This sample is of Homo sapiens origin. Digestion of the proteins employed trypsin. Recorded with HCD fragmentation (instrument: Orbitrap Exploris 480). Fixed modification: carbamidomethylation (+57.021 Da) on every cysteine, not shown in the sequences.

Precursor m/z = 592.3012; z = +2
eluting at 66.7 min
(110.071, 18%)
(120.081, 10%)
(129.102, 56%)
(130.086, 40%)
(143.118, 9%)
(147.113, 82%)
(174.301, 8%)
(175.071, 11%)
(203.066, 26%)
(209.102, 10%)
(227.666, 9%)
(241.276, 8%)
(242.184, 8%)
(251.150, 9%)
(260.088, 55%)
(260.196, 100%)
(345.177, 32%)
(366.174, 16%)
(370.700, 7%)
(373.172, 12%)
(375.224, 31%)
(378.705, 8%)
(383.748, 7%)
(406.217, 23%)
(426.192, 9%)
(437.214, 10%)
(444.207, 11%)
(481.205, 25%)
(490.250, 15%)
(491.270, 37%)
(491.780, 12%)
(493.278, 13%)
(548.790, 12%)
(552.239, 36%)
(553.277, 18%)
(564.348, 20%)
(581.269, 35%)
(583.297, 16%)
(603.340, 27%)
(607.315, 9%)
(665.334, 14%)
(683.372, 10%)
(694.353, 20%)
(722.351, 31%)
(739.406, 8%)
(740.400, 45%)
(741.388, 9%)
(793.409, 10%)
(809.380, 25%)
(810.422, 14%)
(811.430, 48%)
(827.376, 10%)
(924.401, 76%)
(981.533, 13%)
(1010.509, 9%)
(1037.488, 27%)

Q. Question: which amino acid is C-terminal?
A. K, that is, lysine.

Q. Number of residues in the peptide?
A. Residue count: 10.

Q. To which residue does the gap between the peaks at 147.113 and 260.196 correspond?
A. The gap equals 113.083 and corresponds to leucine or isoleucine (L/I), which has a residue mass of 113.084.

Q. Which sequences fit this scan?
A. RLSYSDSDLK (high)

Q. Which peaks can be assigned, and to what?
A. 129.102 = y1-H2O, 130.086 = y1-NH3, 147.113 = y1, 242.184 = y2-H2O, 260.196 = y2, 375.224 = y3, 583.297 = prec-H2O^2, 607.315 = b5, 694.353 = a6, 722.351 = b6, 809.380 = b7, 827.376 = y7, 924.401 = b8, 1037.488 = b9

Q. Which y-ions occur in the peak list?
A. y1, y2, y3 and y7.

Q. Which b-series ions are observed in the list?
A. b5, b6, b7, b8 and b9.

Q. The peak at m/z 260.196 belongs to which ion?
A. Ion: y2. m/z: 260.196. Corresponds to the last 2 residues (LK), charge 1+.